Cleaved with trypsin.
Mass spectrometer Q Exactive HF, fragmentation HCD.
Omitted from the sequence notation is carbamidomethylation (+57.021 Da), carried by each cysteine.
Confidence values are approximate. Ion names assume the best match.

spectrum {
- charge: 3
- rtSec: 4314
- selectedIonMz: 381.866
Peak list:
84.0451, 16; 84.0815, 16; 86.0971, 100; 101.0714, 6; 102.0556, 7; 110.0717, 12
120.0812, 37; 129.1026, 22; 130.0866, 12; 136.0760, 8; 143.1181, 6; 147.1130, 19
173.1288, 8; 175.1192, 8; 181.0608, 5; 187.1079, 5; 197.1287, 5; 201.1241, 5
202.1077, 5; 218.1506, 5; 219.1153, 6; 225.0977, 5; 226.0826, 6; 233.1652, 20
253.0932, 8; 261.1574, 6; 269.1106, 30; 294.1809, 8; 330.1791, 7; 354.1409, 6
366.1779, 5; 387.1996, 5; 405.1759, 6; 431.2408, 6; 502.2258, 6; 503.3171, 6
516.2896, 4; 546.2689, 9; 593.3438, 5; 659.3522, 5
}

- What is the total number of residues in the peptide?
  The peptide has 9 residues.

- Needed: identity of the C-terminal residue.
  Lysine, symbol K.

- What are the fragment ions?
  147.11 is y1, 294.18 is y2, 431.24 is y3, 546.27 is y4, 659.35 is y5, 330.18 is y5²⁺, 129.10 is y1-H2O, 130.09 is y1-NH3, 225.10 is b2-H2O, 226.08 is b2-NH3, 354.14 is b3-H2O, 101.07 is a1, 253.09 is internal-DH, 366.18 is internal-LDH, 84.05 is immonium E-H2O, 84.08 is immonium K-NH3, 86.10 is immonium L/I, 102.06 is immonium E, 110.07 is immonium H, 120.08 is immonium F

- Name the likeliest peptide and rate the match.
  #1 QNEILDHFK, high

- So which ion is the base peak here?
  m/z 86.0971 = immonium L/I; the immonium ion of leucine or isoleucine.

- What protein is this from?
  Cation efflux protein cytoplasmic domain-containing protein (CELE_F56C9.3, Q20864, Caenorhabditis elegans), residues 56 to 64.

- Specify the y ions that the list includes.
  y1, y2, y3, y4 and y5.

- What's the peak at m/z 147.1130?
  The peak at m/z 147.1130 comes from y1, that is, the last residue (K), charge 1+.